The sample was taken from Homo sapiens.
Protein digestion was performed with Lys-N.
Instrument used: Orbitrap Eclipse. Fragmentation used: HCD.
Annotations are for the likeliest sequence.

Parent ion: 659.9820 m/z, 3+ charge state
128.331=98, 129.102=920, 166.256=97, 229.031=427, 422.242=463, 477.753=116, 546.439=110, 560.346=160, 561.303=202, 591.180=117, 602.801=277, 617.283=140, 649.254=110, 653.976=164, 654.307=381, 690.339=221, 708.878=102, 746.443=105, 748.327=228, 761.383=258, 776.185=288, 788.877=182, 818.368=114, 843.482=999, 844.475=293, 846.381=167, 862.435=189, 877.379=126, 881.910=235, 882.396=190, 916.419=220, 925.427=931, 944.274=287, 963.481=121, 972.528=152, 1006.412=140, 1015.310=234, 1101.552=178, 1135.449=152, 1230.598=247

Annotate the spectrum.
{"y1-18": 129.102, "y6^2+": 422.242, "y7-18^2+": 477.753, "y4": 560.346, "y15^3+": 617.283, "b6": 649.254, "parent-18^3+": 653.976, "parent-17^3+": 654.307, "y5": 746.443, "b7": 748.327, "y12^2+": 788.877, "y6": 843.482, "y13^2+": 846.381, "b8": 877.379, "y14^2+": 881.910, "b15^2+": 916.419, "y15^2+": 925.427, "y7": 972.528, "b9": 1006.412, "y8": 1101.552, "b10": 1135.449, "y9": 1230.598}

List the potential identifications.
KSADC(+57.02)SVEEEPWKREK
Est. probability: 99%
Other contenders: none close